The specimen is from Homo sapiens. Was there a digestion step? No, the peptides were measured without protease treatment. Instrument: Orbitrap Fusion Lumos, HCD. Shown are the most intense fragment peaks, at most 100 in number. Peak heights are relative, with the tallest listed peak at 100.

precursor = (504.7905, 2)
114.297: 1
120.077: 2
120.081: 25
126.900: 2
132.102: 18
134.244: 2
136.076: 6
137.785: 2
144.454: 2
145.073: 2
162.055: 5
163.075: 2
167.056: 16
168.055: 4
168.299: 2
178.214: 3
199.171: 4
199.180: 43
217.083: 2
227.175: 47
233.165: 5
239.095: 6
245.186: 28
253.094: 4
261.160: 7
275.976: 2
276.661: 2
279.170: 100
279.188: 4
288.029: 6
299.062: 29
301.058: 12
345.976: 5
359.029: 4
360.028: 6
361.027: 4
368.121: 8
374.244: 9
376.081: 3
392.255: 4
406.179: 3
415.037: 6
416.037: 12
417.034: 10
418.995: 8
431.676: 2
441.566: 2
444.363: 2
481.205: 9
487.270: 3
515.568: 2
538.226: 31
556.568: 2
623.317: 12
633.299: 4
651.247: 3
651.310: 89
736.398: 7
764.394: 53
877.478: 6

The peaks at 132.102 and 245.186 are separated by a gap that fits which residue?
Taking the difference yields 113.084, in agreement with leucine or isoleucine (L/I), residue mass 113.084.

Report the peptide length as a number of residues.
Peptide length = 9 residues.

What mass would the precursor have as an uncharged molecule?
Computed: 1007.566 Da. Method: (m/z − 1.00728) × 2.

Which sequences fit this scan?
DHDLGIILL (99%)

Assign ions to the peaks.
[(651.310, "b6"), (764.394, "b7"), (227.175, "y2-H2O"), (538.226, "b5"), (245.186, "y2"), (132.102, "y1"), (623.317, "a6"), (481.205, "b4"), (368.121, "b3"), (736.398, "a7"), (877.478, "b8"), (633.299, "b6-H2O"), (253.094, "b2")]

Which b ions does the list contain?
b2, b3, b4, b5, b6, b7 and b8.

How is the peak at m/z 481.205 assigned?
The m/z 481.205 peak is b4, meaning the first 4 residues (DHDL), charge 1+.